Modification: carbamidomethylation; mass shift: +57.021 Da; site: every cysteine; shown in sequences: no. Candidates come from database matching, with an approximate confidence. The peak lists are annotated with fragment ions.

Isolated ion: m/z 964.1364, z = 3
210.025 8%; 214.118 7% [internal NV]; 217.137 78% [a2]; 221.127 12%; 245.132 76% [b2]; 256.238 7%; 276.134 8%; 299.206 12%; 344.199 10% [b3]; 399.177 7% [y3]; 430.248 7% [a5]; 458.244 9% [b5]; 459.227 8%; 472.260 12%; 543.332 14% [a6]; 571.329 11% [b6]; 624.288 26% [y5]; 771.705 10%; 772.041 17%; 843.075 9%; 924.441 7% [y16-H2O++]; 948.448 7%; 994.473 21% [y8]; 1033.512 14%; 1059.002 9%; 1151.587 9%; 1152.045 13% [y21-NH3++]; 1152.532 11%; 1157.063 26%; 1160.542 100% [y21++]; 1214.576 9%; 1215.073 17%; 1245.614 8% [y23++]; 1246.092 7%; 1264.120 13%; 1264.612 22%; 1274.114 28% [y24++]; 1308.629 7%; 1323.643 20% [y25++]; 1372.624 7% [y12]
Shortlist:
1. LMVGGLPGNVSQHLDFGSSLEQPQGHW (confidence 90%)
Precursor mass error: +0.2 ppm | Backbone bonds with an ion: 9 of 26 | Protein's organism: Homo sapiens | Observed mass: 2889.387 Da | Cleavage: one end was not made by the enzyme

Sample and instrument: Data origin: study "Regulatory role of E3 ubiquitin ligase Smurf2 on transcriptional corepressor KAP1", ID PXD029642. Derived from Homo sapiens. The sample: strain: HEK293T; material: cells; genotype: FLAG-KAP1 overexpression. Digestion of the proteins employed trypsin. Data were collected with HCD fragmentation on Q Exactive.